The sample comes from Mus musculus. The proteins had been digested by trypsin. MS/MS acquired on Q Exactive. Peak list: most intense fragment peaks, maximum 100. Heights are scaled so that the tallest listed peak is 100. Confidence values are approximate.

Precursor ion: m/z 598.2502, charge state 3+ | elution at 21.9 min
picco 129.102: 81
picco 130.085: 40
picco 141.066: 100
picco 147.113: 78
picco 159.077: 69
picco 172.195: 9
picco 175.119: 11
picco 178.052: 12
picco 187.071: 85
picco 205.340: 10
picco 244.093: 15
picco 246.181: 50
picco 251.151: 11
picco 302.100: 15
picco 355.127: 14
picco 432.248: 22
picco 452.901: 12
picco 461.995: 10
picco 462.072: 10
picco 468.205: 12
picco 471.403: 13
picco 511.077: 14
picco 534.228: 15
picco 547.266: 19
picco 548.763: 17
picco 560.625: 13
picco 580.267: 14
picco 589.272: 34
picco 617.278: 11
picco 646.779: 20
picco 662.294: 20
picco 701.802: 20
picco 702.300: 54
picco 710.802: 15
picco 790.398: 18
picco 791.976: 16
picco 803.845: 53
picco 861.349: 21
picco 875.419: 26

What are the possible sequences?
ADGEQDEEEKDDGEVK (0.99)

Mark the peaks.
147.113 y1 +K, 246.181 y2 +V, 432.248 y4 +GE, 547.266 y5 +D, 662.294 y6 +D, 790.398 y7 +K, 589.272 y10++ +EEE, 646.779 y11++ +D, 710.802 y12++ +Q, 803.845 y14++ +GE, 861.349 y15++ +D, 187.071 b2 +AD, 244.093 b3 +G, 129.102 y1-H2O, 130.085 y1-NH3, 580.267 y10-H2O++, 701.802 y12-H2O++, 702.300 y12-NH3++, 355.127 b4-H2O, 159.077 a2, 302.100 int. DGE

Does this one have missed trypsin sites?
It contains 1, located after K10.

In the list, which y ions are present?
y1, y2, y4, y5, y6, y7, y10, y11, y12, y14 and y15.

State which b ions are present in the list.
b2 and b3.

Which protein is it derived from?
Cell division cycle and apoptosis regulator protein 1 (Ccar1, Q8CH18), residues 605 to 620.